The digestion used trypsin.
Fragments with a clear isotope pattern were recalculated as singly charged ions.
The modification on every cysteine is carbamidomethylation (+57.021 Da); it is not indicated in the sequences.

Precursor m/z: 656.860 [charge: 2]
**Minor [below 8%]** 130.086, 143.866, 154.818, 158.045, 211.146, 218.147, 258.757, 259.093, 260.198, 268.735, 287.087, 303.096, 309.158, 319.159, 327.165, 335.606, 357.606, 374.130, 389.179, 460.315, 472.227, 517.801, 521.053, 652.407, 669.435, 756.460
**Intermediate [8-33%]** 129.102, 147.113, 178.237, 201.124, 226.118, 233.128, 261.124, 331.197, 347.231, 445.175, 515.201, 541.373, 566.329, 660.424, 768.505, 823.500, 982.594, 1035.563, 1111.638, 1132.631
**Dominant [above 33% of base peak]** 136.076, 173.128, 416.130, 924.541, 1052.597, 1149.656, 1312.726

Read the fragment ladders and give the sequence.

The precursor is at m/z 656.860, its charge is 2+, and its neutral mass is 1311.705 Da.

From the C-terminus, the y series, with water plus one proton (19.018) as its origin:
y1 147.113: +128.095 = K
y2 260.198: +113.085 = L/I
y3 347.231: +87.033 = S
y4 460.315: +113.084 = L/I
y6 660.424: +200.109 = tentatively L/I + S, or T + V, order unknown
y7 823.500: +163.076 = Y
y8 924.541: +101.041 = T
y9 1052.597: +128.056 = Q
y10 1149.656: +97.059 = P
From the end of the y ladder to the whole peptide (MH+): 163.06 = Y

b series, N-terminal residue first, counted from a proton (1.007):
b2 261.124: +260.117 = tentatively L/I + M(+15.99), or P + Y, order unknown
b3 389.179: +128.055 = Q

Putting the steps together: YPQTY[gap 200.109]LSLK. This is not a full sequence. L = Leu or Ile.

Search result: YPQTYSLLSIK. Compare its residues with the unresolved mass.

200.109: SL, 200.116 by calculation
Its calculated mass is 1311.707 Da, and the precursor gives 1311.705.

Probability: 99%
Ions assigned:
129.102	y_1-18
130.086	y_1-17
136.076	immonium Y
147.113	y_1
173.128	internal SL-28
201.124	internal SL
226.118	internal PQ
233.128	a_2
260.198	y_2
261.124	b_2
309.158	internal PQT-18
327.165	internal PQT
347.231	y_3
389.179	b_3
460.315	y_4
472.227	b_4-18
517.801	y_9-18^2
566.329	y_10-18^2
660.424	y_6
823.500	y_7
924.541	y_8
1035.563	y_9-17
1052.597	y_9
1132.631	y_10-17
1149.656	y_10
1312.726	parent